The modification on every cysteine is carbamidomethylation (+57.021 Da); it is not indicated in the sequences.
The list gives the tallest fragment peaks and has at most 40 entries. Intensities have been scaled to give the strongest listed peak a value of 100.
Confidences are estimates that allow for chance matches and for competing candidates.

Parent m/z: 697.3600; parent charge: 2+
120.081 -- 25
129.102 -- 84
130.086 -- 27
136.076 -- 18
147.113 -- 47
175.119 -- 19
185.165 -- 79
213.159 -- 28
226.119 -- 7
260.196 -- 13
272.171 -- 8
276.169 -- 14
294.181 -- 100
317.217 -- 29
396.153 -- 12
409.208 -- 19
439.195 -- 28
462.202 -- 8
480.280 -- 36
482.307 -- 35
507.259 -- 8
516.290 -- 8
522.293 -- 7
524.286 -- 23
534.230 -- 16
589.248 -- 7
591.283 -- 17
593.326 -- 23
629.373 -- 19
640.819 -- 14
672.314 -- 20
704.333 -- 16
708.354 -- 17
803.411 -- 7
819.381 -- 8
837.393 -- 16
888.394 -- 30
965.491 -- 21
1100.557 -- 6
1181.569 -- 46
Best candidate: IVTDKEDALDFK
Certainty: 99%
Mods: none
Elemental formula: C62H100N14O22
Calculated mass: 1392.7137 Da
Matched intensity: 62%
Bonds covered: 10 of 11
Protein match: Cyclin-dependent kinase 13 (CDK13, Q14004)
Observed mass: 1392.705 Da
Order not shown by the fragments: T3-D4
Ion assignments:
- imm(F), 120.081
- y1-H2O, 129.102
- y1-NH3, 130.086
- y1, 147.113
- a2, 185.165
- b2, 213.159
- y2-H2O, 276.169
- y2, 294.181
- y3, 409.208
- y4, 522.293
- y10++, 591.283
- y5, 593.326
- y11++, 640.819
- y6, 708.354
- y7-H2O, 819.381
- y7, 837.393
- y8, 965.491
- b10, 1100.557
- y10, 1181.569

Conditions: Sample species: Homo sapiens. Fragmentation method: HCD.